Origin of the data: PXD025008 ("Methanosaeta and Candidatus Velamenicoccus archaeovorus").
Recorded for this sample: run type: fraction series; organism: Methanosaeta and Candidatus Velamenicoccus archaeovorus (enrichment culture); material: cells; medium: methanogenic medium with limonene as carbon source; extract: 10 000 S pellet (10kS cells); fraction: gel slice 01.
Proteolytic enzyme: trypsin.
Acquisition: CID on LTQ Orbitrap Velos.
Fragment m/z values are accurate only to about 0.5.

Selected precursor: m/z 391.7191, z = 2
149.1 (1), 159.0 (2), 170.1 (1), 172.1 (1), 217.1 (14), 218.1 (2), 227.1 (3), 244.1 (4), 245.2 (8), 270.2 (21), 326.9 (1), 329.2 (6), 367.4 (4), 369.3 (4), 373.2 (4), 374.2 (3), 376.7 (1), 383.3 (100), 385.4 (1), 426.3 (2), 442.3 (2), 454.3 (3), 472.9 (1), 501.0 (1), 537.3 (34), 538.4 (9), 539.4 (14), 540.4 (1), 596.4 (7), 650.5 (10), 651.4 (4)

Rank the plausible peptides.
WGPIGPR
Certainty: almost certain

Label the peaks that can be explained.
[(244.1, "b2"), (270.2, "y5^2+"), (329.2, "y3"), (426.3, "a4"), (442.3, "y4"), (454.3, "b4"), (539.4, "y5"), (540.4, "y5 isotope"), (596.4, "y6")]

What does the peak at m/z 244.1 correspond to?
m/z 244.1, ion b2, the first 2 residues (WG), charge 1+.

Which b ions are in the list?
b2 and b4.

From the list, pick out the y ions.
y3, y4, y5 and y6.